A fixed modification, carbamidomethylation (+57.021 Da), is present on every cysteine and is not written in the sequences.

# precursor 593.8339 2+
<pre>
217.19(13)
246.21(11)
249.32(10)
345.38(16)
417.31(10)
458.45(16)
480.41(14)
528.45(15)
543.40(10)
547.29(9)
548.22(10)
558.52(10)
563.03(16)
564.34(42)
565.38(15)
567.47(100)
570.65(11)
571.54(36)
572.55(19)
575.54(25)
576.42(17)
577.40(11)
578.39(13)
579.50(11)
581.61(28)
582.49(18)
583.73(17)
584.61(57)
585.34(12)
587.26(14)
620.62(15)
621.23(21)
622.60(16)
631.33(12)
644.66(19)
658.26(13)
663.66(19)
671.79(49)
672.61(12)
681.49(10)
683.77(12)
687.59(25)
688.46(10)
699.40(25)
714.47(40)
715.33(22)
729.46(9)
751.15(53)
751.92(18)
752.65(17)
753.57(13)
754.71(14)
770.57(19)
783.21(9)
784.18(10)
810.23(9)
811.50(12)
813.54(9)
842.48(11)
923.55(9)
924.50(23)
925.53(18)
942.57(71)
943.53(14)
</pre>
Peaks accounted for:
246.21 → y2 +AR
345.38 → y3 +V
458.45 → y4 +L
571.54 → y5 +I
699.40 → y6 +Q
770.57 → y7 +A
942.57 → y9 +GD
528.45 → y10 2+ +L
417.31 → b4
729.46 → b7 +AQI
842.48 → b8 +L
923.55 → b9-H2O
217.19 → a2
924.50 → b9-NH3 or y9-H2O
584.61 → p-H2O 2+
943.53 → y9 13C
Candidate peptides:
#1 MLGDAQILVAR | almost certain, 99%
PTMs: none
Chemical formula: C51H91N15O15S
Calculated mass: 1185.6540 Da
Error: -0.6 ppm
Matched intensity: 28%
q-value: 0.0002
Measured neutral mass: 1185.653 Da
Order not shown by the fragments: G3-D4, A10-R11

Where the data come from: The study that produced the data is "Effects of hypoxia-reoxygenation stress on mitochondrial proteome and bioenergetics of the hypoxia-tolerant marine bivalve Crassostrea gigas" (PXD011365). The specimen is from Magallana gigas. Experimental condition: material: gill mitochondria; extract: phosphoprotein-enriched mitochondrial proteins. Proteolysis: trypsin. Low-resolution MS/MS; allow 0.5 m/z on fragment masses.